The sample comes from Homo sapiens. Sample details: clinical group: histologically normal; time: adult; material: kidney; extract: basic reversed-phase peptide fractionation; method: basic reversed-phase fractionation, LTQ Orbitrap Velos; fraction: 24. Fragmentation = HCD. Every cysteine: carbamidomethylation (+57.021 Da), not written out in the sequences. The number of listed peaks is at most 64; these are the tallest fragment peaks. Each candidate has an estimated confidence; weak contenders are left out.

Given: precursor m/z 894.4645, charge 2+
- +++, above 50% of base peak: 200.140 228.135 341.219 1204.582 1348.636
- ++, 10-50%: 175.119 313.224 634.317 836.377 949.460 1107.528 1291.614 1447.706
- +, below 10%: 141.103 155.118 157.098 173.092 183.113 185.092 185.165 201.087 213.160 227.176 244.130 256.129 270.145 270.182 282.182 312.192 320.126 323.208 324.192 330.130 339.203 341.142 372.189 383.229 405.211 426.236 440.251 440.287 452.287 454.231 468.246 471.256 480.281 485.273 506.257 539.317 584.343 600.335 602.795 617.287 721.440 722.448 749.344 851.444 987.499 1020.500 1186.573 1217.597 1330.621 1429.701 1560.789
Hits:
* NLLVGSPSALSDQTTER (firm)
Modified residues: none
Matched intensity: 87%
Protein: Aspartate dehydrogenase domain-containing protein (ASPDH, A6ND91)
Protein's organism: Homo sapiens
Order not fixed by the main ion series: N1-L2, T15-E16
Assignments: b3 341.219 | y11 1204.582 | b2 228.135 | y13 1348.636 | a2 200.140 | y5 634.317 | y14 1447.706 | y7 836.377 | y1 175.119 | y12 1291.614 | a3 313.224 | y8 949.460 | y10 1107.528 | y11++ 602.795 | b3-H2O 323.208 | y9 1020.500 | int(LV-CO) 185.165 | y13-H2O 1330.621 | b3-NH3 324.192 | y11-H2O 1186.573 | b4 440.287 | int(LV) 213.160 | y6 749.344 | y15 1560.789 | y4 506.257 | int(PSA) 256.129 | y3 405.211 | y14-H2O 1429.701 | b6 584.343 | y5-NH3 617.287 | int(LL) 227.176 | int(LVG) 270.182 | b5-NH3 480.281 | int(VG) 157.098 | int(SP) 185.092 | int(VGS) 244.130